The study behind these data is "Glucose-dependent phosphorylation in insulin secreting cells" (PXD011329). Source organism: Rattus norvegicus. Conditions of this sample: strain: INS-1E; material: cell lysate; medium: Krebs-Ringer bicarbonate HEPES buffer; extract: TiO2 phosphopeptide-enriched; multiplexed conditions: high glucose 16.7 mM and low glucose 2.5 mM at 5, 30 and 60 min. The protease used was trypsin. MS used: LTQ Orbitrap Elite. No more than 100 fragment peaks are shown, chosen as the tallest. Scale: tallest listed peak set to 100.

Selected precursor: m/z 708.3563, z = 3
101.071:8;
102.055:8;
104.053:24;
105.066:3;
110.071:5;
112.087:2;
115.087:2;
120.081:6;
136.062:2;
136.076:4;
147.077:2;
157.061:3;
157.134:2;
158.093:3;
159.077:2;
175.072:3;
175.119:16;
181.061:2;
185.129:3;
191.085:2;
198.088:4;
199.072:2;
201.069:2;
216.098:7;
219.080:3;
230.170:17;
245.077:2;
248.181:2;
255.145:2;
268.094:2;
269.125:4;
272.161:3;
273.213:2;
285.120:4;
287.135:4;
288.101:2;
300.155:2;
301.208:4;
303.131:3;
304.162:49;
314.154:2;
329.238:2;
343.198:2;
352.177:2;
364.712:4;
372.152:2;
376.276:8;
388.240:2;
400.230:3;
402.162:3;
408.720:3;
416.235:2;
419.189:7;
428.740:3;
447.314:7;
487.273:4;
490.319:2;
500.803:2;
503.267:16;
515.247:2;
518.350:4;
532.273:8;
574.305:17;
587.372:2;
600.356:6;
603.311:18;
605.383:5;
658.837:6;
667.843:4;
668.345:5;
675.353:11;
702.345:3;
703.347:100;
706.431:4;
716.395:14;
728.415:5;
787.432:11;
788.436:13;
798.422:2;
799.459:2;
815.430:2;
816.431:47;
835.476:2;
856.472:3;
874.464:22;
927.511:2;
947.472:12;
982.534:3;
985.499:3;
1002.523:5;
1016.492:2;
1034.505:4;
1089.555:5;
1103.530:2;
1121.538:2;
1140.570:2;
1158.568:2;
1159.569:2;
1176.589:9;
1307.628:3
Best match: [TMT6plex]-ASDAEIMSSQSALALDER (0.99)
Modifications: a TMT 6/10/11-plex tag on the N-terminus | Calculated mass: 2122.0415 Da | Mass error: +2.6 ppm | Matched intensity: 79% | Backbone bonds with an ion: 17 of 17 | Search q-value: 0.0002 | Source protein: Microtubule-associated protein 1B (Map1b, P15205) | Species: Rattus norvegicus | Precursor neutral mass: 2122.047 Da
Peak assignments:
immonium Q 101.071
immonium E 102.055
immonium M 104.053
immonium R-NH3 112.087
internal SS-CO 147.077
internal SS-H2O 157.061
internal AL-CO 157.134
y1-NH3 158.093
internal SA 159.077
internal SS 175.072
y1 175.119
internal AL 185.129
internal MS-CO 191.085
internal SQ-H2O 198.088
internal MS-H2O 201.069
internal SQ 216.098
internal MS 219.080
whole tag 230.170
internal DE 245.077
internal SAL 272.161
a1 273.213
internal SSQ-H2O 285.120
y2-NH3 287.135
internal ALD 300.155
b1 301.208
internal SSQ 303.131
y2 304.162
internal SALA 343.198
b2 388.240
y3-NH3 402.162
y3 419.189
b3 503.267
y4-NH3 515.247
y4 532.273
b4 574.305
y5 603.311
a5 675.353
b5 703.347
y6 716.395
y7 787.432
a6 788.436
b6-H2O 798.422
b6 816.431
y8 874.464
b7 947.472
y9-NH3 985.499
y9 1002.523
b8-H2O 1016.492
b8 1034.505
y10 1089.555
b9-H2O 1103.530
b9 1121.538
y11-H2O 1158.568
y11-NH3 1159.569
y11 1176.589
y12 1307.628